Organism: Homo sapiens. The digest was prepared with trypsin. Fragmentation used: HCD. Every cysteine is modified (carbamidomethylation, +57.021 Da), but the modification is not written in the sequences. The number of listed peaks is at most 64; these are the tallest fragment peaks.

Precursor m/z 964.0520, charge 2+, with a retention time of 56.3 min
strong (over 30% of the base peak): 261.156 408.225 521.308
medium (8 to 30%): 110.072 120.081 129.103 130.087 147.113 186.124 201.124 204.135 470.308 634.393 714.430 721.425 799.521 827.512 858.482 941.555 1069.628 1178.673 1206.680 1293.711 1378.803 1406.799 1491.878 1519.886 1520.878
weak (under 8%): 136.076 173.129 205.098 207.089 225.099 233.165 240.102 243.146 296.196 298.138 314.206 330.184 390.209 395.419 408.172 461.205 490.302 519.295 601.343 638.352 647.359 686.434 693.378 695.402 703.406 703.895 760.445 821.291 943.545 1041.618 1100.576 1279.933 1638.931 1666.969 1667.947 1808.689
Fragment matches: 147.113 = y1 +K | 204.135 = y2 +G | 261.156 = y3 +G | 408.225 = y4 +F | 521.308 = y5 +L | 634.393 = y6 +L | 721.425 = y7 +S | 858.482 = y8 +H | 1100.576 = y10 +NQ | 201.124 = b2 +IS | 314.206 = b3 +I | 470.308 = b4 +R | 601.343 = b5 +M | 714.430 = b6 +L | 827.512 = b7 +L | 941.555 = b8 +N | 1069.628 = b9 +Q | 1206.680 = b10 +H | 1293.711 = b11 +S | 647.359 = b11²⁺ | 1406.799 = b12 +L | 703.895 = b12²⁺ | 1519.886 = b13 +L | 760.445 = b13²⁺ | 1666.969 = b14 +F | 129.103 = y1-H2O | 130.087 = y1-NH3 | 186.124 = y2-H2O | 243.146 = y3-H2O | 703.406 = y7-H2O | 296.196 = b3-H2O | 638.352 = b11-H2O²⁺ | 173.129 = a2 | 686.434 = a6 | 799.521 = a7 | 1041.618 = a9 | 1378.803 = a12 | 1491.878 = a13 | 205.098 = internal FG | 207.089 = internal HS-H2O | 225.099 = internal HS | 110.072 = H immonium | 120.081 = F immonium | 1520.878 = b13 isotope
Likeliest peptide: ISIRMLLNQHSLLFGGK
Probability: 99%
Mods: none
Theoretical neutral mass: 1926.0873 Da
Cleavages seen: 15 of 16
Protein: [Pyruvate dehydrogenase (acetyl-transferring)] kinase isozyme 1, mitochondrial (PDK1, Q15118)
Organism: Homo sapiens
Residues whose order the peaks leave open: I1-S2